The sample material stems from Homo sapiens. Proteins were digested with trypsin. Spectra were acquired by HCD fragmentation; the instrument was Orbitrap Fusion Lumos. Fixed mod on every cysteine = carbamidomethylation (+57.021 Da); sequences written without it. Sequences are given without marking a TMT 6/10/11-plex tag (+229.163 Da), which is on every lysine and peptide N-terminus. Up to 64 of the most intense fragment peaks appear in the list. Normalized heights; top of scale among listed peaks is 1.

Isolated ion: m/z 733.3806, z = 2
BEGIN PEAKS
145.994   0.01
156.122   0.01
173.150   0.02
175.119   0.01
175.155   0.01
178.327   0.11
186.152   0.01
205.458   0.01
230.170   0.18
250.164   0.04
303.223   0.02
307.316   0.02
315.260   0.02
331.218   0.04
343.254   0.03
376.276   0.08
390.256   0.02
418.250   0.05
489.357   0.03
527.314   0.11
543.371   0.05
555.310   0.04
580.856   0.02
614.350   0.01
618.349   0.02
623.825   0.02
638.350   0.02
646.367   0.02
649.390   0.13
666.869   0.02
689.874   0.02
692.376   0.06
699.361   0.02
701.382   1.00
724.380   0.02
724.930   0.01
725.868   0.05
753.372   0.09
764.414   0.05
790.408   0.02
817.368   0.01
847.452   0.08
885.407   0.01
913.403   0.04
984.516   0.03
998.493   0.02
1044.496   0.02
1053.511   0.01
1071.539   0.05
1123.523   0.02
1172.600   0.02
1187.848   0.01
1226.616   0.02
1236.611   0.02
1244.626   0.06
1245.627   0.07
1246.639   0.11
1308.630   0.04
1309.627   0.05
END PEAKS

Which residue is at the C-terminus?
Lysine [K].

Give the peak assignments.
* 376.28 = y1 +K
* 489.36 = y2 +I
* 649.39 = y3 +C
* 764.41 = y4 +D
* 331.22 = b1 +T
* 418.25 = b2 +S
* 555.31 = b3 +H
* 817.37 = b5 +M[+15.9949]D
* 847.45 = y5-CH4SO
* 984.52 = y6-CH4SO
* 1071.54 = y7-CH4SO
* 638.35 = b4-CH4SO
* 753.37 = b5-CH4SO
* 913.40 = b6-CH4SO
* 303.22 = a1
* 390.26 = a2
* 527.31 = a3
* 701.38 = p-CH4SO 2+
* 724.38 = p-H2O 2+
* 230.17 = cleaved tag

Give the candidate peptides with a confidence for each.
TSHM[+15.9949]DCIK - almost certain, 99%

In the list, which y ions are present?
y1, y2, y3 and y4.

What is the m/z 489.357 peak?
What appears at m/z 489.357 is y2, namely the last 2 residues (IK), charge 1+.